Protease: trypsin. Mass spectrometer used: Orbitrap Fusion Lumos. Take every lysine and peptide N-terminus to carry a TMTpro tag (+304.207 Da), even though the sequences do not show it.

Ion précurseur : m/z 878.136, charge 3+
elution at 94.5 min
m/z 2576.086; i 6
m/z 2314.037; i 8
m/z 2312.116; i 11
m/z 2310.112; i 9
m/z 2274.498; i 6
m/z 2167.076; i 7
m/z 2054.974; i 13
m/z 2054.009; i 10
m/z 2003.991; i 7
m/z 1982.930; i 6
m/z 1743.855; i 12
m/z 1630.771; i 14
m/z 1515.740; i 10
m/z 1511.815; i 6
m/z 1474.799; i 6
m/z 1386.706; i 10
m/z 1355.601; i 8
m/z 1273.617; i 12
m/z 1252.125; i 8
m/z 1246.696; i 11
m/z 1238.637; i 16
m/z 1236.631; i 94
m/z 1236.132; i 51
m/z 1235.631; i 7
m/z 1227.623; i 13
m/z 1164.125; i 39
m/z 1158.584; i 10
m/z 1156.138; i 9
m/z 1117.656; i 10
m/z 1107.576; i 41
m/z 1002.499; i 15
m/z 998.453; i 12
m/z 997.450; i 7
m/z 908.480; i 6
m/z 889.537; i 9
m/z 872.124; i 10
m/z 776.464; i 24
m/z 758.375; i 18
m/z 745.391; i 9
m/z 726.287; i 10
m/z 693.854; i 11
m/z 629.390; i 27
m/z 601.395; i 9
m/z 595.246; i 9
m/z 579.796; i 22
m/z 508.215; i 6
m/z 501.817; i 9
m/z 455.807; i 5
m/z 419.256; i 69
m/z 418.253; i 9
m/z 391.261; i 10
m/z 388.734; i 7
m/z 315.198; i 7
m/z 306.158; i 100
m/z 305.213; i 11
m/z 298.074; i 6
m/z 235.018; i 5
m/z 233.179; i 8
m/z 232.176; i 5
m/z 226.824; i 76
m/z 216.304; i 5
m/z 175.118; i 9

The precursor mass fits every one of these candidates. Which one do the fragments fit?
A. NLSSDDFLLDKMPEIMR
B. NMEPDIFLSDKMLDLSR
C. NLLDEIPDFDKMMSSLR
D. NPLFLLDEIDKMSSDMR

D
Matched fragment ions of the b and y series: 5 for A, 3 for B, 3 for C and 25 for D.

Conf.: firm
Fragment annotation:
y(1) 175.118
y(2) 306.158
y(4) 508.215
y(5) 595.246
y(6) 726.287
y(7) 1158.584
y(7)(2+) 579.796
y(8) 1273.617
y(9) 1386.706
y(9)(2+) 693.854
y(10) 1515.740
y(10)(2+) 758.375
y(11) 1630.771
y(12) 1743.855
y(14) 2003.991
y(14)(2+) 1002.499
y(16)(2+) 1107.576
b(1) 419.256
b(3) 629.390
b(4) 776.464
b(5) 889.537
b(7) 1117.656
b(8) 1246.696
b(10) 1474.799
b(15)(2+) 1164.125
a(1) 391.261
a(3) 601.395
precursor-H2O(3+) 872.124
intact tag 305.213